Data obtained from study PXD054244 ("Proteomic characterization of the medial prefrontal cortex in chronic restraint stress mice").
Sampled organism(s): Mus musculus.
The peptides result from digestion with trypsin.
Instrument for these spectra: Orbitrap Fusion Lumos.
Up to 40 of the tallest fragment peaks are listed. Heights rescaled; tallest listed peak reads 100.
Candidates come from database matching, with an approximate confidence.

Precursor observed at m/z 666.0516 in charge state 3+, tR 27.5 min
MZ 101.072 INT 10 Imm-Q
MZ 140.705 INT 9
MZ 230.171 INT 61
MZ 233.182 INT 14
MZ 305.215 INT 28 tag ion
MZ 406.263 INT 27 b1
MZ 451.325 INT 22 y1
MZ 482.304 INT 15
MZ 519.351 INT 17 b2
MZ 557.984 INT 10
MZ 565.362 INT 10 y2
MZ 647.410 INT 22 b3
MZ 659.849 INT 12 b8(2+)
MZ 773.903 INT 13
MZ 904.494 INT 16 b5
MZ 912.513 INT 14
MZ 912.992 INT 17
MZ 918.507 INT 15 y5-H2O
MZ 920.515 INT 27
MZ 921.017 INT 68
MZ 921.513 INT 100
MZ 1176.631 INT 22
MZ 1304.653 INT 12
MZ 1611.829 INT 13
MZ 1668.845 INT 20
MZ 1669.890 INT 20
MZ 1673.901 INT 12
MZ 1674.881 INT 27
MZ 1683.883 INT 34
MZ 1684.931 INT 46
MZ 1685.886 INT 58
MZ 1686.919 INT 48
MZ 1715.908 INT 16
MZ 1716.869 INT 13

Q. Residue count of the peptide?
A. The peptide has 11 residues.

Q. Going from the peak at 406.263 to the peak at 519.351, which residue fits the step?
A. Observed difference: 113.088. Matching residue: leucine or isoleucine (L/I). Residue mass: 113.084.

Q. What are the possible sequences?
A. (tmtpro)-TLQQEREELNK(tmtpro) (99%)